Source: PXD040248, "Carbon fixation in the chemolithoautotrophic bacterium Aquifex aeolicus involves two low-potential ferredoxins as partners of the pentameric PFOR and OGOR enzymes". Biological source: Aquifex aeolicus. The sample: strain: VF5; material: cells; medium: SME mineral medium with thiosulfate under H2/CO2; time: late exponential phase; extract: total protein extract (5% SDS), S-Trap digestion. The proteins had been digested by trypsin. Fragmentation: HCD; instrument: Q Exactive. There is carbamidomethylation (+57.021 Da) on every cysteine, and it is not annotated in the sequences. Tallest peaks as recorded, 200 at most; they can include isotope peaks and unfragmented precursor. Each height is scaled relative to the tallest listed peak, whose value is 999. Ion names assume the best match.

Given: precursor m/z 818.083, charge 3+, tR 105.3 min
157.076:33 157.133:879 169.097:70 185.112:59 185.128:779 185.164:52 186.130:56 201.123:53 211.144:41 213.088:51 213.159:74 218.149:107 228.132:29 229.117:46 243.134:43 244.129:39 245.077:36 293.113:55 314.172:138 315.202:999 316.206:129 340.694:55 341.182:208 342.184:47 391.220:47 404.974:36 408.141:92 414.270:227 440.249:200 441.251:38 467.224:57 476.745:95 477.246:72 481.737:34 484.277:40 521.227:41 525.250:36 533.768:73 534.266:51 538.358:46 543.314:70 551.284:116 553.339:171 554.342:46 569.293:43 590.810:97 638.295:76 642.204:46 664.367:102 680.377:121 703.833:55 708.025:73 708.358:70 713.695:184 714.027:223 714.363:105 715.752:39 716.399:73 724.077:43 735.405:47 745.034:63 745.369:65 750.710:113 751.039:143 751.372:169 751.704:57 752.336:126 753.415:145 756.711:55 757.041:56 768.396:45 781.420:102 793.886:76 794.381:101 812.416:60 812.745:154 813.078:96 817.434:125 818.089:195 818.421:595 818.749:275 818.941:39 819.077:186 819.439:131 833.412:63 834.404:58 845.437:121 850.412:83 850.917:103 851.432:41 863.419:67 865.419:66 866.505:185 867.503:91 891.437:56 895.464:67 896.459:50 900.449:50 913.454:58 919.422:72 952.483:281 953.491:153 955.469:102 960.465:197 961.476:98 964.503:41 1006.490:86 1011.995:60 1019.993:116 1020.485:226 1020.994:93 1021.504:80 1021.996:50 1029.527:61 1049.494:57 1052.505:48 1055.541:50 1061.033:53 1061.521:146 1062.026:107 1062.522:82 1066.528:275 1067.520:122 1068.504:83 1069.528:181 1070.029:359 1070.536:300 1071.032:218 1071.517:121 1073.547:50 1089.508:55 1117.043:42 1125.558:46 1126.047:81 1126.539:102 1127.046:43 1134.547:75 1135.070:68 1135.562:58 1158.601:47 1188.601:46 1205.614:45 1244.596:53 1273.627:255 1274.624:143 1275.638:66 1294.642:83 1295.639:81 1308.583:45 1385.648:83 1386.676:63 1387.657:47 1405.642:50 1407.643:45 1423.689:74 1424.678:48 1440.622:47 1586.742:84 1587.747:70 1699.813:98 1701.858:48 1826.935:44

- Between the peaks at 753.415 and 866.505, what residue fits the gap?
  It works out to 113.090, which fits leucine or isoleucine (L/I) (residue mass 113.084).

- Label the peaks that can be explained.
  218.149 -> y2 +AK | 315.202 -> y3 +P | 414.270 -> y4 +V | 543.314 -> y5 +E | 680.377 -> y6 +H | 340.694 -> y6(2+) | 781.420 -> y7 +T | 391.220 -> y7(2+) | 895.464 -> y8 +N | 952.483 -> y9 +G | 476.745 -> y9(2+) | 1066.528 -> y10 +N | 533.768 -> y10(2+) | 1294.642 -> y12 +DL | 1423.689 -> y13 +E | 1586.742 -> y14 +Y | 793.886 -> y14(2+) | 1699.813 -> y15 +I | 850.412 -> y15(2+) | 1070.029 -> y19(2+) | 713.695 -> y19(3+) | 1134.547 -> y20(2+) +E | 756.711 -> y20(3+) | 185.128 -> b2 +AI | 314.172 -> b3 +E | 753.415 -> b7 | 866.505 -> b8 +I | 1158.601 -> b10 +YE | 1273.627 -> b11 +D | 955.469 -> b17(2+) | 1019.993 -> b18(2+) +E | 1069.528 -> b19(2+) +V | 201.123 -> y2-NH3 | 1049.494 -> y10-NH3 | 525.250 -> y10-NH3(2+) | 703.833 -> y13-NH3(2+) | 891.437 -> y16-NH3(2+) | 1061.033 -> y19-H2O(2+) | 1061.521 -> y19-NH3(2+) | 1125.558 -> y20-H2O(2+) | 1126.047 -> y20-NH3(2+) | 735.405 -> b7-H2O | 157.133 -> a2 | 812.416 -> precursor-NH3(3+) | 818.089 -> precursor(3+) | 169.097 -> PA internal | 185.164 -> VI-CO internal | 213.088 -> PD internal | 213.159 -> VI internal | 228.132 -> LN internal | 229.117 -> DL internal | 243.134 -> IE internal | 244.129 -> DK internal | 245.077 -> ED internal | 293.113 -> YE internal | 341.182 -> PDK internal | 408.141 -> YED internal | 440.249 -> PDKV internal | 467.224 -> THEV internal | 521.227 -> IYED internal | 553.339 -> PDKVI internal | 716.399 -> PDKVIY internal | 186.130 -> b2 iso1 | 316.206 -> y3 iso1 | 342.184 -> PDK internal iso1 | 441.251 -> PDKV internal iso1 | 477.246 -> y9(2+) iso1 | 534.266 -> y10(2+) iso1 | 554.342 -> PDKVI internal iso1 | 714.027 -> y19(3+) iso1 | 714.363 -> y19(3+) iso2 | 757.041 -> y20(3+) iso1 | 794.381 -> y14(2+) iso1 | 812.745 -> precursor-NH3(3+) iso1 | 813.078 -> precursor-NH3(3+) iso2 | 850.917 -> y15(2+) iso1 | 867.503 -> b8 iso1 | 953.491 -> y9 iso1 | 1020.485 -> b18(2+) iso1 | 1020.994 -> b18(2+) iso2 | 1021.504 -> b18(2+) iso3 | 1062.026 -> y19-NH3(2+) iso1 | 1062.522 -> y19-NH3(2+) iso2 | 1070.536 -> y19(2+) iso1 | 1071.032 -> y19(2+) iso2 | 1126.539 -> y20-NH3(2+) iso1 | 1127.046 -> y20-NH3(2+) iso2 | 1274.624 -> b11 iso1 | 1275.638 -> b11 iso2 | 1295.639 -> y12 iso1 | 1587.747 -> y14 iso1

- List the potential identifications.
  1) AIEPDKVIYEDLNGNTHEVPAK 99%